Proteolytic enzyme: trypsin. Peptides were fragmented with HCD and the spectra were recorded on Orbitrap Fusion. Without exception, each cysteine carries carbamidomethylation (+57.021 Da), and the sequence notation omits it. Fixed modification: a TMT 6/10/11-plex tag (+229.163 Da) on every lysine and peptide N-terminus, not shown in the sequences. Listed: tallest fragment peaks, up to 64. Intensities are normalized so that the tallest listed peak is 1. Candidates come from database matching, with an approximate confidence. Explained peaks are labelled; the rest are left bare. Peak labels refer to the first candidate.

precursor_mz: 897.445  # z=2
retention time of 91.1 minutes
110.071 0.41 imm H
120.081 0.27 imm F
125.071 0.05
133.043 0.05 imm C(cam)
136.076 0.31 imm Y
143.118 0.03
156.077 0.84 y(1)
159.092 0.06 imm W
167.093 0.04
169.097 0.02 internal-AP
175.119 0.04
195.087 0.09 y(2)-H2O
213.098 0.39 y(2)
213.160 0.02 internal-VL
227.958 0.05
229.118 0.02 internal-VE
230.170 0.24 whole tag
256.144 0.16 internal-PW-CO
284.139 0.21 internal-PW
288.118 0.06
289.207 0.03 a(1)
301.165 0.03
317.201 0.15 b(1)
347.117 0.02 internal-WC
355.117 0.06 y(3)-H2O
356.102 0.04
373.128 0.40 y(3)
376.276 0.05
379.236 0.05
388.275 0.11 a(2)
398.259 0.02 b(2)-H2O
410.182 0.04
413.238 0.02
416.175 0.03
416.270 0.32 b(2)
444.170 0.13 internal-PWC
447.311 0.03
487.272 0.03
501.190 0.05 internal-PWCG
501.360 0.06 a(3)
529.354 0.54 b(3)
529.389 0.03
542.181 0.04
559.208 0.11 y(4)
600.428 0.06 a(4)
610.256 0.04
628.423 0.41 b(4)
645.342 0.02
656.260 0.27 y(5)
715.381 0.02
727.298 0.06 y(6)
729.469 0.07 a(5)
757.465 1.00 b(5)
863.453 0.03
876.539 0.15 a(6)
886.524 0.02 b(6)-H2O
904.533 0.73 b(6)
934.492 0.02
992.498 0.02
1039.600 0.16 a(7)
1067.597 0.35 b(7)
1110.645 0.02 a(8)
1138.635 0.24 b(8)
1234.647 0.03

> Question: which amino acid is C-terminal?
Histidine, i.e. H.

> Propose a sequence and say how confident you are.
SVLVEFYAPWCGH 99%

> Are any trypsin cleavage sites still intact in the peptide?
No, none.